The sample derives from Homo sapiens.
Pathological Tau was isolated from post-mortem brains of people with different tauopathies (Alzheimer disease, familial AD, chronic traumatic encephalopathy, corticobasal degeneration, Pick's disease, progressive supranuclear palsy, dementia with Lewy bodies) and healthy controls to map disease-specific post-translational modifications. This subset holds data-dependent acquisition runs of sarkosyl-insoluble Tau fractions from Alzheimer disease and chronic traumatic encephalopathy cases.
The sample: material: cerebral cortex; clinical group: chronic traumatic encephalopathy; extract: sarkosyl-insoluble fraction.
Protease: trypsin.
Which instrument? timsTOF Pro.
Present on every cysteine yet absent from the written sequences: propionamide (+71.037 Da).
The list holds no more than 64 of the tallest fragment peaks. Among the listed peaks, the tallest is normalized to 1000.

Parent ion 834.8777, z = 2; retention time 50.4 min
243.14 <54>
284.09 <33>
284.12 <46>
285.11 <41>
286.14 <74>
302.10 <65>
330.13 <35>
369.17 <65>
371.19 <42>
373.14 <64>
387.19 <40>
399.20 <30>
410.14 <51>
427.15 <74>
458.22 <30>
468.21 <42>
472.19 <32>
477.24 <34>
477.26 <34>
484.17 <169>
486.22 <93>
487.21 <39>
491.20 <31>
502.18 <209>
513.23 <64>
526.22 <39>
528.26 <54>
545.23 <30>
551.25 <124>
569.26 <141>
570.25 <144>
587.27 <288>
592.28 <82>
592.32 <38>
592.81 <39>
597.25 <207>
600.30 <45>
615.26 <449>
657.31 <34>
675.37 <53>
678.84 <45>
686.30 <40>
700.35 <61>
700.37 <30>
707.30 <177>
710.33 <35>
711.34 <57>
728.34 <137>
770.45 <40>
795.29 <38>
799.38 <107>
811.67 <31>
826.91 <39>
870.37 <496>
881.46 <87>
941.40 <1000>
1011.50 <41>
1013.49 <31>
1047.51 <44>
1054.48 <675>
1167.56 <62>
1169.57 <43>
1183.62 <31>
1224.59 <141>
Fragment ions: 302.10 -> int(EDG), 330.13 -> b3, 427.15 -> b4-H2O, 477.26 -> y4, 484.17 -> b5-H2O, 502.18 -> b5, 587.27 -> a6, 592.28 -> y5, 597.25 -> b6-H2O, 615.26 -> b6, 700.35 -> a7, 707.30 -> y6, 710.33 -> b7-H2O, 728.34 -> b7, 799.38 -> b8, 870.37 -> y7, 941.40 -> y8, 1054.48 -> y9, 1167.56 -> y10, 1224.59 -> y11
Leading candidate: EAEDGIIAYDDCGVK - confident, 99%
Modified residues: only the fixed ones
Formula: C70H109N17O28S
Taxon: Homo sapiens
Stretches of unproven order: E1-E3, C12-K15